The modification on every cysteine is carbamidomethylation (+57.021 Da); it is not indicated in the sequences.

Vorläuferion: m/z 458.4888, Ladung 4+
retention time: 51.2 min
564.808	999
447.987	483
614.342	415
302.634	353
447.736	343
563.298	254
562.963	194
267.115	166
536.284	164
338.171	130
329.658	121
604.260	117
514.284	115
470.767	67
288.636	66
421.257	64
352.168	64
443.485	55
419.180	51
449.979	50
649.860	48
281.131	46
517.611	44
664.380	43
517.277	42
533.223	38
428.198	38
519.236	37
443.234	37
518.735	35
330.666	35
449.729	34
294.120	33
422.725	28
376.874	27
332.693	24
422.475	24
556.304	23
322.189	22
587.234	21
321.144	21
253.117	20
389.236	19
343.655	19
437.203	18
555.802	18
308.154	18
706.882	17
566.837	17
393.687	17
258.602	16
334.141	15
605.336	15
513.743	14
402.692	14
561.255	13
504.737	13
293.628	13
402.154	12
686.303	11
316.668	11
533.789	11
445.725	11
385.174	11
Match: [Carbamyl]-THHNAVTSYLKDVFR
How sure: tentative
Alternative assignments: none in contention
Neutral mass: 1829.926 Da
Marked peaks: 258.602 = b4-NH3^2; 267.115 = b4^2; 293.628 = b5-H2O^2; 294.120 = b5-NH3^2; 302.634 = b5^2; 322.189 = y2; 332.693 = y5^2; 343.655 = b6-NH3^2; 352.168 = b6^2; 376.874 = y9^3; 389.236 = y6^2; 393.687 = b7-H2O^2; 402.692 = b7^2; 419.180 = b3; 421.257 = y3; 422.475 = y14^4; 422.725 = y14^4+i; 437.203 = b8-H2O^2; 470.767 = y7^2; 514.284 = y8^2; 517.277 = y13^3; 517.611 = y13^3+i; 518.735 = b9-H2O^2; 519.236 = b9-H2O^2+i; 533.223 = b4; 536.284 = y4; 555.802 = y9-H2O^2; 556.304 = y9-H2O^2+i; 562.963 = y14^3; 563.298 = y14^3+i; 564.808 = y9^2; 587.234 = b5-NH3; 604.260 = b5; 605.336 = y10-H2O^2; 614.342 = y10^2; 649.860 = y11^2; 664.380 = y5; 686.303 = b6-NH3; 706.882 = y12^2

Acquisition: The sample was digested using trypsin. MS2 spectra: CID, acquired on LTQ Orbitrap.